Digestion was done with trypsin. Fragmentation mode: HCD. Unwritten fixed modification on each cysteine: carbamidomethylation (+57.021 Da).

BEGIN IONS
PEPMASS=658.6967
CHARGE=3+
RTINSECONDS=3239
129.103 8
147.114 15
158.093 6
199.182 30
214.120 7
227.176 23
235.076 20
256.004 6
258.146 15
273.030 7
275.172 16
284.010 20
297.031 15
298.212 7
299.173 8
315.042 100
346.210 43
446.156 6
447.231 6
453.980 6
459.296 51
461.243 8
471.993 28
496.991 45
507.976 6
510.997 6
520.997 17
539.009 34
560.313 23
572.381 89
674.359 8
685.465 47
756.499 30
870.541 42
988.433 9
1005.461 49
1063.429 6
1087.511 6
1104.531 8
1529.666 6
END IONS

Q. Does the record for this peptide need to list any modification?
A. Yes. Mods: oxidation on M4.

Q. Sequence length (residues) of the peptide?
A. Residue count: 18.

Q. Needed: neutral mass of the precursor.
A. It comes to 1973.068 Da, via (m/z − 1.00728) × 3.

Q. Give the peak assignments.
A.
y1 147.11
y2 275.17
y3 346.21
y4 459.30
y5 572.38
y6 685.47
y7 756.50
y8 870.54
b2 227.18
b4 461.24
b5 560.31
b6 674.36
b9 1005.46
b10 1104.53
y1-H2O 129.10
y2-NH3 258.15
b9-NH3 988.43
b10-NH3 1087.51
a2 199.18
int. VN 214.12
int. SM(ox) 235.08
int. AII 298.21
int. NAI 299.17
int. NTDD 446.16
int. LSM(ox)V 447.23

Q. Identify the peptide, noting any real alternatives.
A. ILSM(ox)VNTDDVNAIILAQK (0.99)

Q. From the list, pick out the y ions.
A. y1, y2, y3, y4, y5, y6, y7 and y8.

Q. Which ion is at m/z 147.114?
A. It is y1 at m/z 147.114: the last residue (K), charge 1+.